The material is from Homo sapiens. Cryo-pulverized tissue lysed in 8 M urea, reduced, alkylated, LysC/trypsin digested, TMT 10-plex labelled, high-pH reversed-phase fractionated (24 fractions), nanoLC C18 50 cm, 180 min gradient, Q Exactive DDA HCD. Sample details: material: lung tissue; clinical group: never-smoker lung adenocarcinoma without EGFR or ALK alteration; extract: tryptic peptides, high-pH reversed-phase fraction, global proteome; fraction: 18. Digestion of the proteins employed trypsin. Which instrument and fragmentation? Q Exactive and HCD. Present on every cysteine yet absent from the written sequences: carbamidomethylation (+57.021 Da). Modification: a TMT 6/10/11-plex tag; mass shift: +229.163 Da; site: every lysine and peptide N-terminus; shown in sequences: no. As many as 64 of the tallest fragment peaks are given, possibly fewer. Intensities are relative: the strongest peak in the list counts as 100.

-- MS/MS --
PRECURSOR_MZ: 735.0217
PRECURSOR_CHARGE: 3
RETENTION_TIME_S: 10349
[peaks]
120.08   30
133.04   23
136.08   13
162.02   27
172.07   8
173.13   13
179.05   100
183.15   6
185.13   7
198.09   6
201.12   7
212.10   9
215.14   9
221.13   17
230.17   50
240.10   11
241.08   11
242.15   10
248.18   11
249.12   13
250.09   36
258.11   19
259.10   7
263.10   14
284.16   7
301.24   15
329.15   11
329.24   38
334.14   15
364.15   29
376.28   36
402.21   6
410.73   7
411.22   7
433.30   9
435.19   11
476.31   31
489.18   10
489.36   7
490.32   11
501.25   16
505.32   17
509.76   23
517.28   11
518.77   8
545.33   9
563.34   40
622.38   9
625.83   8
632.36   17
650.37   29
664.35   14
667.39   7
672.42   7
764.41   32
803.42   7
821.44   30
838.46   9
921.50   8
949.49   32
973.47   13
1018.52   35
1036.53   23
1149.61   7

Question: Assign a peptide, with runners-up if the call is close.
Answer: VFSSNGQSITFDAIQEAC (0.99)

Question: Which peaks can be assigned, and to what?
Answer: y1+ (179.05), y2+ (250.09), b1+ (329.24), b2+ (476.31), b3+ (563.34), b4+ (650.37), b5+ (764.41), b6+ (821.44), b7+ (949.49), b8+ (1036.53), b9+ (1149.61), y4-H2O+ (489.18), b3-H2O+ (545.33), b4-H2O+ (632.36), b6-H2O+ (803.42), b8-H2O+ (1018.52), a1+ (301.24), a4+ (622.38), a7+ (921.50), internal-NG (172.07), internal-SI-CO (173.13), internal-AI (185.13), internal-SI (201.12), internal-IT (215.14), internal-TF-CO (221.13), internal-QE-H2O (240.10), internal-IQ (242.15), internal-TF (249.12), internal-QE (258.11), internal-SNG (259.10), internal-FD (263.10), internal-QEA (329.15), internal-FDA (334.14), internal-TFD (364.15), internal-TFDA (435.19), immonium F (120.08), immonium C(cam) (133.04), cleaved tag (230.17)

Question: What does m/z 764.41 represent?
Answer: The identity of the m/z 764.41 peak is b5+: the first 5 residues (VFSSN), charge 1+.

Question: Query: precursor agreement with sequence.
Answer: The expected m/z is 735.0228, making the error -1.5 ppm.

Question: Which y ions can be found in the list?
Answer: y1 and y2.